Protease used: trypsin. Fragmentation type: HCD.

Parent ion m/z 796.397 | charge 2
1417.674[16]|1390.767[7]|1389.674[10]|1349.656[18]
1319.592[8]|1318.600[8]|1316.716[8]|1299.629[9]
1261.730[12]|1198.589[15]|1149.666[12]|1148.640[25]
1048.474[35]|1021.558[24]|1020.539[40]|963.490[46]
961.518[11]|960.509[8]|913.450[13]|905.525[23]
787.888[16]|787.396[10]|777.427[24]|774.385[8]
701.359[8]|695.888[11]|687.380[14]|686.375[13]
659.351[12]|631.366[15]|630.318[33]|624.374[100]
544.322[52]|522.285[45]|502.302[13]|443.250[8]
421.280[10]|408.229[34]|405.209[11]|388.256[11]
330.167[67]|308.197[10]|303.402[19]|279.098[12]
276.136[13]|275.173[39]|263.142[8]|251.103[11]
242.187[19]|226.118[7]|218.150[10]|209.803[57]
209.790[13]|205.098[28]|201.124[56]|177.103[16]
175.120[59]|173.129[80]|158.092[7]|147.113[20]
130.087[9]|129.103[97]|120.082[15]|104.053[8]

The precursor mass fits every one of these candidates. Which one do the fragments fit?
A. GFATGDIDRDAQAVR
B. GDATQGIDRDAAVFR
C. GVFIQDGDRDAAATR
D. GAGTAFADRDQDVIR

GFATGDIDRDAQAVR, labeled A. The counts of b and y ions that match are 10 for A, 2 for B, 2 for C and 3 for D.

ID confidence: 99%
Assigned peaks: 120.082: F immonium | 158.092: y_1-17 | 175.120: y_1 | 177.103: a_2 | 205.098: b_2 | 276.136: b_3 | 408.229: y_7(2+) | 522.285: y_9(2+) | 544.322: y_5 | 659.351: y_6 | 787.396: prec-18(2+) | 787.888: prec-17(2+) | 913.450: y_8-17 | 1048.474: b_10 | 1198.589: y_11-17 | 1299.629: y_12-17 | 1318.600: b_13 | 1319.592: b_13 iso1 | 1389.674: a_14 | 1417.674: b_14